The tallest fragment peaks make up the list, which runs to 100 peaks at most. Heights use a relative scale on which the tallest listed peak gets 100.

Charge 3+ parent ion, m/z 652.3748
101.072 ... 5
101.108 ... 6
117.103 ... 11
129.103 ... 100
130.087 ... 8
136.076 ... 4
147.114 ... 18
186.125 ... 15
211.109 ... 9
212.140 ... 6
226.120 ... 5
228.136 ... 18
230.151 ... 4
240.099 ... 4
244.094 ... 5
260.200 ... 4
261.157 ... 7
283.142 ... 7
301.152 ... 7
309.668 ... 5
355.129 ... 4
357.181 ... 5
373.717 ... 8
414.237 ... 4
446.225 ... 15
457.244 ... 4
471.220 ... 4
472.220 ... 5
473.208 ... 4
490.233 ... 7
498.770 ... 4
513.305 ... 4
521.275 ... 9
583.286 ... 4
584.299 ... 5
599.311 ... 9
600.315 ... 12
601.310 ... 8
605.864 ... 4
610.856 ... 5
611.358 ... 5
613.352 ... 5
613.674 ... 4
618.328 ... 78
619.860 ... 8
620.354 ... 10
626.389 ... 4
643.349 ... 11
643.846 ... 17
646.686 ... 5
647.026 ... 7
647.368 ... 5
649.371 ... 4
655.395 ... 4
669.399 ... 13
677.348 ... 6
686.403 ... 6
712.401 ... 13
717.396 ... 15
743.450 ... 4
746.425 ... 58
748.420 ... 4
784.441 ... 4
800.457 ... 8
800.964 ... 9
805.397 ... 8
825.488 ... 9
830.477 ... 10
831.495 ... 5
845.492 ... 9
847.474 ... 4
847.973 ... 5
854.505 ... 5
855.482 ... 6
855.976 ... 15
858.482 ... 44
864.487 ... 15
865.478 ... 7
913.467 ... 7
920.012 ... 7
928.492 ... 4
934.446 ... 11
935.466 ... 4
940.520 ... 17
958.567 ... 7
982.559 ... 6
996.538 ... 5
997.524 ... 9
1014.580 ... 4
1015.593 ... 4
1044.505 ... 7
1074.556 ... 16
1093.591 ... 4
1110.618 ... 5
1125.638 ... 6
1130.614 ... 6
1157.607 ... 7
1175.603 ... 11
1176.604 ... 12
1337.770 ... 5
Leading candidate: KVQQDIIDGKIVPPYNK
ID confidence: 0.99
PTMs: none
Formula: C89H147N23O26
Theoretical neutral mass: 1954.0888 Da
Error: +7.1 ppm
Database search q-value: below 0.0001
Protein's organism: Acididesulfobacillus acetoxydans
Measured neutral mass: 1954.103 Da
Fragment ions: y1 at 147.114; y2 at 261.157; y4 at 521.275; y5 at 618.328; y5(2+) at 309.668; y6 at 717.396; y7 at 830.477; y8 at 958.567; y9 at 1015.593; y10 at 1130.614; y15(2+) at 864.487; b5 at 599.311; b6 at 712.401; b7 at 825.488; b8 at 940.520; b9 at 997.524; b10 at 1125.638; b11(2+) at 619.860; b12 at 1337.770; b12(2+) at 669.399; b15(2+) at 847.973; y1-H2O at 129.103; y1-NH3 at 130.087; y5-NH3 at 601.310; y5-NH3(2+) at 301.152; y11-H2O(2+) at 613.352; b11-H2O(2+) at 610.856; b11-NH3(2+) at 611.358; a1 at 101.108; precursor-NH3(3+) at 646.686; int. QDI at 357.181; int. IDGK at 414.237; int. VPPY at 457.244; int. VQQD at 471.220; int. PPYN at 472.220; immonium Q at 101.072; immonium Y at 136.076; precursor-NH3(3+) isotope at 647.026

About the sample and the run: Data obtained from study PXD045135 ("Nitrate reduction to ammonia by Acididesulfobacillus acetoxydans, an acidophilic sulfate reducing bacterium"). Organism of origin: Acididesulfobacillus acetoxydans. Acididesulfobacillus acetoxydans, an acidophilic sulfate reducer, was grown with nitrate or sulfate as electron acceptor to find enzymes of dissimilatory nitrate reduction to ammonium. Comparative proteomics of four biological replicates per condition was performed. Sample conditions: strain: DSM 29876; material: cells; medium: anoxic basal medium with glycerol and yeast extract; time: mid-exponential phase; treatment: sulfate as electron acceptor (20 mM sulfate). Proteins were subjected to digestion with trypsin. MS instrument: Orbitrap Exploris 480 | fragmentation: HCD.